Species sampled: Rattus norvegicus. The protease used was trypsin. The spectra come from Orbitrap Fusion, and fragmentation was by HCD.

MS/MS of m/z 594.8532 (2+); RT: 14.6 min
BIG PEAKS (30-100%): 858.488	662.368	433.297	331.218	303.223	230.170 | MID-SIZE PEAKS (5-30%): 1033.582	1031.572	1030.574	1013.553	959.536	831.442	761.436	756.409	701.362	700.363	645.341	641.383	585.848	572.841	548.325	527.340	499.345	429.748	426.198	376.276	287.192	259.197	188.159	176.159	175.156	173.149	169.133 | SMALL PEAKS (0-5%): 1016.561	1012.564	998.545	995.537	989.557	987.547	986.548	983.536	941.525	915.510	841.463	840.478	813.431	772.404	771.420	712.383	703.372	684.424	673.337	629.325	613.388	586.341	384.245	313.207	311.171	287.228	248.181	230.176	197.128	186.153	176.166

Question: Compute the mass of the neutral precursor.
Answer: Computed: 1187.692 Da. Method: (m/z − 1.00728) × 2.

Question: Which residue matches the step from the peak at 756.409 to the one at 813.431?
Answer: Difference 57.022, in line with glycine (G) (residue mass 57.021).

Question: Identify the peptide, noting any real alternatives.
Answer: (tmt)-TPVNDGK(tmt) (99%)

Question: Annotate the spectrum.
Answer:
169.13 → PV-CO internal
197.13 → PV internal
230.17 → intact tag
303.22 → a1
311.17 → PVN internal
331.22 → b1
376.28 → y1
426.20 → PVND internal
429.75 → y6²⁺
433.30 → y2
499.35 → a3
527.34 → b3
548.33 → y3
585.85 → precursor-H2O²⁺
586.34 → precursor-NH3²⁺
613.39 → a4
641.38 → b4
645.34 → y4-NH3
662.37 → y4
756.41 → b5
761.44 → y5
813.43 → b6
840.48 → y6-H2O
841.46 → y6-NH3
858.49 → y6